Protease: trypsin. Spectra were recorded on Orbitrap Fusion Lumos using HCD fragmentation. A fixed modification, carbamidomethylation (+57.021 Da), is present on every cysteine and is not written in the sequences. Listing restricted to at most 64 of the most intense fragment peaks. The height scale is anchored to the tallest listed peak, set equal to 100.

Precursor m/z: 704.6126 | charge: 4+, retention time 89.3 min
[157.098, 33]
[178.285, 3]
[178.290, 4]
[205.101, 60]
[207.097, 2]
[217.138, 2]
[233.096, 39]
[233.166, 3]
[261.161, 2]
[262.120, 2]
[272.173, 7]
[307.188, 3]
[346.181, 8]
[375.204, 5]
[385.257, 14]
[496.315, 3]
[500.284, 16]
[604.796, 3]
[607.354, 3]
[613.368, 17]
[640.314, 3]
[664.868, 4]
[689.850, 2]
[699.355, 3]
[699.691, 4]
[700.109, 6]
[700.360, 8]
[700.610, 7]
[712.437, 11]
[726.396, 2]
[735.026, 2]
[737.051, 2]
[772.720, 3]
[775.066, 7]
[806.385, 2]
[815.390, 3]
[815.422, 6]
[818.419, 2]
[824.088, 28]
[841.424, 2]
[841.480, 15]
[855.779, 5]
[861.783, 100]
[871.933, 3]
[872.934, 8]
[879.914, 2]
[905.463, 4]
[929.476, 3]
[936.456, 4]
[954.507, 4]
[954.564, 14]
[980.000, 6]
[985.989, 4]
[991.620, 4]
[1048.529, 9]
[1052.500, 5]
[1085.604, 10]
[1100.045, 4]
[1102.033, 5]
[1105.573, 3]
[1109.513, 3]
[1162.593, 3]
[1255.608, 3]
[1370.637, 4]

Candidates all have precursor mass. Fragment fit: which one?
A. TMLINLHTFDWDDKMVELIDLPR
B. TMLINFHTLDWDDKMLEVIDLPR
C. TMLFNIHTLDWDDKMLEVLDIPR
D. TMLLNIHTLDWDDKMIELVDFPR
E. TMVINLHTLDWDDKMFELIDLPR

Pick C, TMLFNIHTLDWDDKMLEVLDIPR.

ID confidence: 0.99
Ions assigned:
a2: 205.101
b2: 233.096
LF-28 internal: 233.166
LF internal: 261.161
FN internal: 262.120
y2: 272.173
y5(2+): 307.188
b3: 346.181
LFN internal: 375.204
y3: 385.257
y4: 500.284
y10(2+): 607.354
y5: 613.368
y11(2+): 664.868
y17(3+): 699.355
y17(3+) iso1: 699.691
precursor-18(4+): 700.109
precursor-17(4+): 700.360
precursor-17(4+) iso1: 700.610
y6: 712.437
b18(3+): 735.026
y18(3+): 737.051
b19(3+): 772.720
y19(3+): 775.066
y13(2+): 815.422
y20(3+): 824.088
y7: 841.480
y21(3+): 861.783
y14(2+): 872.934
y22(3+): 905.463
y15(2+): 929.476
y8: 954.564
y16(2+): 980.000
y17(2+): 1048.529
b17(2+): 1052.500
y9: 1085.604
b18(2+): 1102.033